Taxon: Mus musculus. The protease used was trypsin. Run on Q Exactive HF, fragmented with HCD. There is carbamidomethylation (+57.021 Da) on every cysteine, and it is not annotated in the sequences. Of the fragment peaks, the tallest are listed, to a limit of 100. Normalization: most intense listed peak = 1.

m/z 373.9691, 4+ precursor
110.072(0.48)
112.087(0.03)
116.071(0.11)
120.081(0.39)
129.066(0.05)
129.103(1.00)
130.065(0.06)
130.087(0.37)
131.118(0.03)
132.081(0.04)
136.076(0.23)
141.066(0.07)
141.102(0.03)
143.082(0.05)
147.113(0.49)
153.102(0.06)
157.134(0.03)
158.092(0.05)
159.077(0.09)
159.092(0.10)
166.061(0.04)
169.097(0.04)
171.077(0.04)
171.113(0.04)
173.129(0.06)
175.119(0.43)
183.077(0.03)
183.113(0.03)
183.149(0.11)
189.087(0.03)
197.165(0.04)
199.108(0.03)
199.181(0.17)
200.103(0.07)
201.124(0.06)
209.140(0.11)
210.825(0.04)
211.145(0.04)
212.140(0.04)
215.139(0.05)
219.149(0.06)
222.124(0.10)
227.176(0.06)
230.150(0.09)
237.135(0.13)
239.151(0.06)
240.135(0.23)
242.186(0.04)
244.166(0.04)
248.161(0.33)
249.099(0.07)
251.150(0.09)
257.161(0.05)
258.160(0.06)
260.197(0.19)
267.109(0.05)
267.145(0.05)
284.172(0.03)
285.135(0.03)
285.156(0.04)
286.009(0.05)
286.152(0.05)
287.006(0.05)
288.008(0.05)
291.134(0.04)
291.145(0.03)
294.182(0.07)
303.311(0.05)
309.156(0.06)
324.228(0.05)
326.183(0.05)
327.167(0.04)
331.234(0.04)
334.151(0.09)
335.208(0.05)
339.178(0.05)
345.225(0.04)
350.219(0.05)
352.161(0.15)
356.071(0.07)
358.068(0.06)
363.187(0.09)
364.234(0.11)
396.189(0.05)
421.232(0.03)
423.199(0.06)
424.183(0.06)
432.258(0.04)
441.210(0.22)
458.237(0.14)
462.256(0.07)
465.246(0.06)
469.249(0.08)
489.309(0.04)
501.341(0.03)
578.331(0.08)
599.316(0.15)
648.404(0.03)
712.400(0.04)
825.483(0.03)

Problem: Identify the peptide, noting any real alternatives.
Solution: KQSNPLLIHVDTK (high, 99%)

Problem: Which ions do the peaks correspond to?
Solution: y1 = 147.113; y2 = 248.161; y3 = 363.187; y4 = 462.256; y5 = 599.316; y6 = 712.400; y7 = 825.483; b2 = 257.161; b4 = 458.237; y1-H2O = 129.103; y1-NH3 = 130.087; y2-H2O = 230.150; y2-NH3++ = 116.071; b2-H2O = 239.151; b2-NH3 = 240.135; b2-H2O++ = 120.081; b3-H2O = 326.183; b3-NH3 = 327.167; b4-NH3 = 441.210; int(PLL) = 324.228; int(IHV) = 350.219; int(HVD) = 352.161; int(LIH) = 364.234; int(IHVD) = 465.246; imm. H = 110.072